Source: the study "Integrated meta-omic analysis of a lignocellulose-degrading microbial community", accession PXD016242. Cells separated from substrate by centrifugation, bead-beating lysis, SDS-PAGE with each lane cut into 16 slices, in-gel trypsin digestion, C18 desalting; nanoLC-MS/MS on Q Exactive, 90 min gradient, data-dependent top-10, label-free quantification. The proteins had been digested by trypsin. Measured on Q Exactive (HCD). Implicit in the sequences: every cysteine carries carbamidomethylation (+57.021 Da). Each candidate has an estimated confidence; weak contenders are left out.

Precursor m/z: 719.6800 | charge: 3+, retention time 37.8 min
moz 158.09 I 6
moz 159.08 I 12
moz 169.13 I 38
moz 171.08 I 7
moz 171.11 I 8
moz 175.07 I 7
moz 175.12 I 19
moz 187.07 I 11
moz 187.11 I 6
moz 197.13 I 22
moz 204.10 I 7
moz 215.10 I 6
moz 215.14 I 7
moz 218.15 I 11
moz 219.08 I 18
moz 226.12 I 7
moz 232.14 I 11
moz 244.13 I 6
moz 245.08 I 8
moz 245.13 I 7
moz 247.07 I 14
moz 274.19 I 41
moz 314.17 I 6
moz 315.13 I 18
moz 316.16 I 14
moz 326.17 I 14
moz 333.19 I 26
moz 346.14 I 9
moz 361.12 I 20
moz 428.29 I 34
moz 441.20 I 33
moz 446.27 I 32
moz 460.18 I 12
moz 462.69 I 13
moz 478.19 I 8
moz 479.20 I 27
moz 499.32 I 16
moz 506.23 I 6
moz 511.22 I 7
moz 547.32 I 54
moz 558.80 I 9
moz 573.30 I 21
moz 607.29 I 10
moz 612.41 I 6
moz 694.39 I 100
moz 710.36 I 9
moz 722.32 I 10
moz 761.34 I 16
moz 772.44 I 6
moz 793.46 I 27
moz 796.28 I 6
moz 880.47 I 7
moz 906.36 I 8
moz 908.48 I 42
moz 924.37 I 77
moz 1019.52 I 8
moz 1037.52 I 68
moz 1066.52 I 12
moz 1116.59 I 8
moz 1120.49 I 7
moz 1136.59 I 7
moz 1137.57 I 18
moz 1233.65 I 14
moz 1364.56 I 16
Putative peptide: NAQYVVDMVAGEGIHPSDVR (0.90)
Modifications: none
Formula: C92H145N27O31S
Calculated mass: 2156.0321 Da
Intensity explained: 13%
Cleavages seen: 7 of 19
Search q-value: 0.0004
Taxon: Methanothermobacter thermautotrophicus
Order not fixed by the main ion series: N1-V9, G11-E12, G13-I14, P16-D18
Fragment ions:
158.09 → a(2)
175.12 → y(1)
274.19 → y(2)
460.18 → b(4)-NH3
573.30 → y(5)
710.36 → y(6)
880.47 → y(8)
1066.52 → y(10)
1137.57 → y(11)